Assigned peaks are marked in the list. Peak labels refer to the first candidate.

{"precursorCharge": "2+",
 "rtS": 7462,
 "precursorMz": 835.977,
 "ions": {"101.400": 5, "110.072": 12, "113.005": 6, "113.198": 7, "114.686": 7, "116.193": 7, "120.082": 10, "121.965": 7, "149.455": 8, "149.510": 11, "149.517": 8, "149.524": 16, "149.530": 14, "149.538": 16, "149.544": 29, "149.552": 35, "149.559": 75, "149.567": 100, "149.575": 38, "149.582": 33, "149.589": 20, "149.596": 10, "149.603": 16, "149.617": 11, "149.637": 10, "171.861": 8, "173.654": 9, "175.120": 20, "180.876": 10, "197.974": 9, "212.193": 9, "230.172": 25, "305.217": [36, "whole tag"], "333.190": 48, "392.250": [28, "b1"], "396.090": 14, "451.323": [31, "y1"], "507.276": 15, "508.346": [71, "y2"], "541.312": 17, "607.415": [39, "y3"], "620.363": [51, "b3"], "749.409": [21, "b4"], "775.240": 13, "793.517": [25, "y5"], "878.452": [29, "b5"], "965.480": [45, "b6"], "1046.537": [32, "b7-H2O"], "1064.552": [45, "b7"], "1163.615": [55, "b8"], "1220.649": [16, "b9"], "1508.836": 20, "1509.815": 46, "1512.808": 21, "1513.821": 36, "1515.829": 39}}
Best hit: [TMTpro]-SLDEESVVGK[TMTpro], probability 99%
Modified residues: a TMTpro tag on the N-terminus and a TMTpro tag on K10 | Share of listed intensity explained: 38% | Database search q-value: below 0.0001 | Species: Mus musculus | Observed mass: 1669.939 Da | Order not fixed by the main ion series: L2-D3

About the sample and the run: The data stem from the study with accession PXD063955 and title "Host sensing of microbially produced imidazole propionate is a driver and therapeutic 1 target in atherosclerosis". The specimen is from Mus musculus. The protease here was trypsin. The fragmentation method was HCD, and the measurements were made on Orbitrap Fusion.